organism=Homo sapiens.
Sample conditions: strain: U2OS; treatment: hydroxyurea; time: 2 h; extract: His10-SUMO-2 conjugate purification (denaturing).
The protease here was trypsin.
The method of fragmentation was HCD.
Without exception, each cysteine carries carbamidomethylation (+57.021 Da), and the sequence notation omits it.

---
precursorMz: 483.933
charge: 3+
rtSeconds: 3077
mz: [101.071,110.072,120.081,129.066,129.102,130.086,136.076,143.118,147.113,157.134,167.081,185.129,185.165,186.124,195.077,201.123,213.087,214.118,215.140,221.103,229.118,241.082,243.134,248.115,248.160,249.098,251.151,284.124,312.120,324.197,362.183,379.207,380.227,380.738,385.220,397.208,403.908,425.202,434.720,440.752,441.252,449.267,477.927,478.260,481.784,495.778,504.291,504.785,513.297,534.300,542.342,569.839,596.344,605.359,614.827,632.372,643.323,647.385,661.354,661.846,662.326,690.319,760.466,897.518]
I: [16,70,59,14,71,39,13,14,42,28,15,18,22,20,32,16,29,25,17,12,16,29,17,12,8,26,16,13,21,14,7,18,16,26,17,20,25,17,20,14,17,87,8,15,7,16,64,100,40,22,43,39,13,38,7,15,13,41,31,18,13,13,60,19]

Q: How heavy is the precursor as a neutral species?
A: A neutral mass of 1448.777 Da follows from (m/z − 1.00728) × 3.

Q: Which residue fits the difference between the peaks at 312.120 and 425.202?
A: With a residue mass of 113.084, leucine or isoleucine (L/I) matches the gap of 113.082.

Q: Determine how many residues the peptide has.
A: A total of 13 residues.

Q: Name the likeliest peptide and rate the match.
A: (pyro)-QEALQHLIRSSGK
Confidence: 0.99
Close rivals: n/a

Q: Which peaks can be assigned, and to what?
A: 147.113 -> y1 | 534.300 -> y5 | 647.385 -> y6 | 324.197 -> y6(2+) | 760.466 -> y7 | 380.738 -> y7(2+) | 897.518 -> y8 | 449.267 -> y8(2+) | 513.297 -> y9(2+) | 569.839 -> y10(2+) | 380.227 -> y10(3+) | 605.359 -> y11(2+) | 403.908 -> y11(3+) | 241.082 -> b2 | 312.120 -> b3 | 425.202 -> b4 | 690.319 -> b6 | 129.102 -> y1-H2O | 130.086 -> y1-NH3 | 186.124 -> y2-H2O | 440.752 -> y8-NH3(2+) | 504.291 -> y9-H2O(2+) | 504.785 -> y9-NH3(2+) | 614.827 -> b11-H2O(2+) | 213.087 -> a2 | 284.124 -> a3 | 397.208 -> a4 | 662.326 -> a6 | 477.927 -> prec-H2O(3+) | 478.260 -> prec-NH3(3+) | 157.134 -> internal AL-CO | 185.129 -> internal AL | 251.151 -> internal HL | 379.207 -> internal LQH | 101.071 -> imm. Q | 110.072 -> imm. H